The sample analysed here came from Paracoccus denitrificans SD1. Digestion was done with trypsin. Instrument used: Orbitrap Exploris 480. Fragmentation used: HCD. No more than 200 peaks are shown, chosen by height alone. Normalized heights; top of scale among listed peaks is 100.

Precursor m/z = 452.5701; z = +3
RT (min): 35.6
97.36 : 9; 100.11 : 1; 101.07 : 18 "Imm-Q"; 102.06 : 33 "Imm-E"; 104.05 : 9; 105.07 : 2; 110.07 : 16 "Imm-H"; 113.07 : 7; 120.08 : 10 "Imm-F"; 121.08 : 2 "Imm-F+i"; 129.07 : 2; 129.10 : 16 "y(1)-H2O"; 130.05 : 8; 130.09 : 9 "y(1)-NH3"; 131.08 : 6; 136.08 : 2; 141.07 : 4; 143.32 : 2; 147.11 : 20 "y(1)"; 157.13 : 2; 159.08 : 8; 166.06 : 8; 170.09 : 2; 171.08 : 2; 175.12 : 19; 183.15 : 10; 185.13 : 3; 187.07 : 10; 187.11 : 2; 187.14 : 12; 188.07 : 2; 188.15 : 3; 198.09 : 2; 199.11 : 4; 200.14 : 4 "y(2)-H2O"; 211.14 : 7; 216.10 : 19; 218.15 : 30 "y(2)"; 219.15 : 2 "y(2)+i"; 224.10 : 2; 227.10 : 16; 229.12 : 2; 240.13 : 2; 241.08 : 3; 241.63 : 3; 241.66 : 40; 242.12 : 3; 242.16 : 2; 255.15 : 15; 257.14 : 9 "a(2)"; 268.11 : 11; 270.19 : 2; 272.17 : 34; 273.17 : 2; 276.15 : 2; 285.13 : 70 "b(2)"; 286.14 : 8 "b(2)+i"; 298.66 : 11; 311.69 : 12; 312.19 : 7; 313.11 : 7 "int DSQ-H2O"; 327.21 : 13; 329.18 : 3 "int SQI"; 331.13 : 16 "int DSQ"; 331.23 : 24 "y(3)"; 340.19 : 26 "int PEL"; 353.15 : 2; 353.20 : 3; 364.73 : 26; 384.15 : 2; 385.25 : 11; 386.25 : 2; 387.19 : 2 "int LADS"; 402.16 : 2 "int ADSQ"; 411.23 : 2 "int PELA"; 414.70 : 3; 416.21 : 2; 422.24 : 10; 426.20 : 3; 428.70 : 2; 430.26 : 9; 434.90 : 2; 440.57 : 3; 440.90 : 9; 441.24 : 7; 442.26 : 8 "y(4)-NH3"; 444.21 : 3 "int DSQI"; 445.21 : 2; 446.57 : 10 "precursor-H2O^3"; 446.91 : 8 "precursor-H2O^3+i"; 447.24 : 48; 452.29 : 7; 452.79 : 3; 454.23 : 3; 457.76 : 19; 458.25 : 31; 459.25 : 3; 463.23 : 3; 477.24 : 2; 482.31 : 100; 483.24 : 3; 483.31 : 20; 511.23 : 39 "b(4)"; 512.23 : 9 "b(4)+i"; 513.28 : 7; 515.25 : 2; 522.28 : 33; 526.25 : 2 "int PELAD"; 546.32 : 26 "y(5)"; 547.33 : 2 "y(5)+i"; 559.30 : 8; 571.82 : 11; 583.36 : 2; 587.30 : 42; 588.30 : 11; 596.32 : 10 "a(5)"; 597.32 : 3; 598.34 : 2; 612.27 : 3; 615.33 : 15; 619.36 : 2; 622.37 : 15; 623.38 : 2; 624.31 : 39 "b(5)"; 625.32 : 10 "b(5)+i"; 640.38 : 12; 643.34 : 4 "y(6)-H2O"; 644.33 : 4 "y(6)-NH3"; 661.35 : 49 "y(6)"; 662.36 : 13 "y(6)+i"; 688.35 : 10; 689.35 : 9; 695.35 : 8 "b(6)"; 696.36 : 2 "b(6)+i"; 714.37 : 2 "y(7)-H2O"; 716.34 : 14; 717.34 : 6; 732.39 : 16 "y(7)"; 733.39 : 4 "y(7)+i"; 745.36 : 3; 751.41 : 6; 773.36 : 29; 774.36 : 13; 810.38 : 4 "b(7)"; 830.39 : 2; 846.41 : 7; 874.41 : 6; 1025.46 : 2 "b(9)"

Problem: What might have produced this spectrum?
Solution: FHPELADSQIAK 0.99

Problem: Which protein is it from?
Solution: DUF1013 domain-containing protein (Pden_2258, A1B4A6), residues 113 to 124.

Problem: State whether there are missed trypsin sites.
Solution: None present.

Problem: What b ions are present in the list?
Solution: b2, b4, b5, b6, b7 and b9.

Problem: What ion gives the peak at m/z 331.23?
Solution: The signal at m/z 331.23 is annotated y(3): the last 3 residues (IAK), charge 1+.